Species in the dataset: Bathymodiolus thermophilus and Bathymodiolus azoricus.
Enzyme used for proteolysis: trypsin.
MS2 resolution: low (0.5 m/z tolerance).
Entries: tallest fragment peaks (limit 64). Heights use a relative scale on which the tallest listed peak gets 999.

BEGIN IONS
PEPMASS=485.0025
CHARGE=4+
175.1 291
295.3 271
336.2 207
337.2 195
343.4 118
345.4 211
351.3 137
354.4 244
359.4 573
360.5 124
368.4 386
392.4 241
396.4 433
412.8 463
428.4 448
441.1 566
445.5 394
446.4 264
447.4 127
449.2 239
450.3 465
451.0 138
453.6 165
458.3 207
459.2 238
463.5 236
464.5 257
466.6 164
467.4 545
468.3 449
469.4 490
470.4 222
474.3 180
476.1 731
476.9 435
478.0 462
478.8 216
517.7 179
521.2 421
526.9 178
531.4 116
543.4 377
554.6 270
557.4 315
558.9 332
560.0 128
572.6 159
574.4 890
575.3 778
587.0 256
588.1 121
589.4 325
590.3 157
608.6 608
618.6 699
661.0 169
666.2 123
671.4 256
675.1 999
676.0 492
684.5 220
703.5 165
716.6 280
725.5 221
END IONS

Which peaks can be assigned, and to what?
175.1: y1, 359.4: y3, 476.1: b4, 618.6: b11²⁺, 412.8: b11³⁺, 725.5: b13²⁺, 684.5: y6-H2O, 458.3: b4-H2O, 295.3: y5²⁺ or b5²⁺, 589.4: y5 or b5, 675.1: y12²⁺ or b12²⁺, 360.5: y3 M+1

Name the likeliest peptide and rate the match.
M[+15.9949]QLSISGHHLDITEAIR, probability 95%

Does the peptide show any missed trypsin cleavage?
None were missed.